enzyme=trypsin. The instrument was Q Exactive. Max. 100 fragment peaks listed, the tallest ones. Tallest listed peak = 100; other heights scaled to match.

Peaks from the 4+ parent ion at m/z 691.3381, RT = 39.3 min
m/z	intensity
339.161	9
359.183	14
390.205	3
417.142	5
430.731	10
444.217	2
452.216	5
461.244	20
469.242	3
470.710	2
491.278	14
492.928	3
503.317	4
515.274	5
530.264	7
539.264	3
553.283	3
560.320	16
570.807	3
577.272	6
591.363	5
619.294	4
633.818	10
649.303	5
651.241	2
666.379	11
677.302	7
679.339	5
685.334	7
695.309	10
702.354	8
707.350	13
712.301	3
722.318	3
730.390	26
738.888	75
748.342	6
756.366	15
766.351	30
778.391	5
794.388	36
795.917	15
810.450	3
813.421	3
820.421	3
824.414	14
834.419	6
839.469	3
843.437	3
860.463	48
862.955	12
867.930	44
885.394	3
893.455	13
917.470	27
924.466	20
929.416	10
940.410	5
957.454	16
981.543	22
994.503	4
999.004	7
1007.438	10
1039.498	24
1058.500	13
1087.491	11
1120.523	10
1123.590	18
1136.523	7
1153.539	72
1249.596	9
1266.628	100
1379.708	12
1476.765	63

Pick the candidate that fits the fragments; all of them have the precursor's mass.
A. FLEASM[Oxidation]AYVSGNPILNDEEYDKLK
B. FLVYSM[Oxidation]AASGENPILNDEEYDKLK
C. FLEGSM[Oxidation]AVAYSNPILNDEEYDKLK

A fits best.

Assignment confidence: confident, 99%
Peak identities: 390.205 -> b3+ | 461.244 -> b4+ | 492.928 -> y12+++ | 503.317 -> y4+ | 530.264 -> b5-H2O+ | 577.272 -> y9++ | 633.818 -> y10++ | 666.379 -> y5+ | 677.302 -> b6-H2O+ | 695.309 -> b6+ | 702.354 -> b7-CH4SO+ | 738.888 -> y12++ | 748.342 -> b7-H2O+ | 766.351 -> b7+ | 778.391 -> y6-NH3+ | 795.917 -> y13++ | 824.414 -> y14++ | 867.930 -> y15++ | 917.470 -> y16++ | 924.466 -> y7+ | 929.416 -> b8+ | 999.004 -> y17++ | 1039.498 -> y8+ | 1136.523 -> y9-NH3+ | 1153.539 -> y9+ | 1249.596 -> y10-NH3+ | 1266.628 -> y10+ | 1379.708 -> y11+ | 1476.765 -> y12+